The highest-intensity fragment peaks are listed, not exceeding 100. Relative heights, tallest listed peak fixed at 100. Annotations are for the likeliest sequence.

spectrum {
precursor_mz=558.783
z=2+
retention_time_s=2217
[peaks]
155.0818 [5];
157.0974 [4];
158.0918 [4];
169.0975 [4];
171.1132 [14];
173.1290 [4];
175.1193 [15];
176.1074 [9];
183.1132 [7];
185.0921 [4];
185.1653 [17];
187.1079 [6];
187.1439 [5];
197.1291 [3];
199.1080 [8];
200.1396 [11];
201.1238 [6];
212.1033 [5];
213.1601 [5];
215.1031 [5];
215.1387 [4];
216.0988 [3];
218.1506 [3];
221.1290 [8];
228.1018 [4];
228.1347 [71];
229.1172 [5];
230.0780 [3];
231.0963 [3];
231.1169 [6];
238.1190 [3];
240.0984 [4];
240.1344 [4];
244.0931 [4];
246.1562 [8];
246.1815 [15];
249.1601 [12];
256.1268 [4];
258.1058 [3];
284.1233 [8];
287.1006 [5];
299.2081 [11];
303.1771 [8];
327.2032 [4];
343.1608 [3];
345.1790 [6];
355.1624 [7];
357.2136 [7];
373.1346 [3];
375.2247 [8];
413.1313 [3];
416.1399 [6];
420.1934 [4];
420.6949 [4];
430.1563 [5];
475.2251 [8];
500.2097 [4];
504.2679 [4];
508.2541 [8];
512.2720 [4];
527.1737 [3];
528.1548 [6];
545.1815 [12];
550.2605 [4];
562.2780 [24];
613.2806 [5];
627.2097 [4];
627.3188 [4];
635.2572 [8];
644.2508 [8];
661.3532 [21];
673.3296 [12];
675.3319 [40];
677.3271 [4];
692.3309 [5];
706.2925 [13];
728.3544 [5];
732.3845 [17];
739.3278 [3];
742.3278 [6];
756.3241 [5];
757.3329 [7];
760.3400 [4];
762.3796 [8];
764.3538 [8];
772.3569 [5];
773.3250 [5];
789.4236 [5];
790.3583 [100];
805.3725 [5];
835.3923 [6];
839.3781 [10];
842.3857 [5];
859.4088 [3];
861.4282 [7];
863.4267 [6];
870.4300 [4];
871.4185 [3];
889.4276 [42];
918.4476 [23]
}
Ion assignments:
228.13 → a3
562.28 → y5
918.45 → y9
732.38 → y7
175.12 → y1
171.11 → a2
199.11 → b2
508.25 → y10++
284.12 → int PGE
355.16 → int PGEA
861.43 → y8
327.20 → int VGGI
158.09 → y1-NH3
256.13 → b3
550.26 → prec-NH3++
238.12 → b3-H2O
Top hit: TPGEAVGGIC[Carbamidomethyl]R
ID confidence: 99%
Molecular formula: C45H77N15O16S
Theoretical neutral mass: 1115.5393 Da
Bonds covered: 6 of 10
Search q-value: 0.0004
Residues the ladder does not order: A5-V6, G7-C10

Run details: The digestion used trypsin. Acquisition was done on Q Exactive.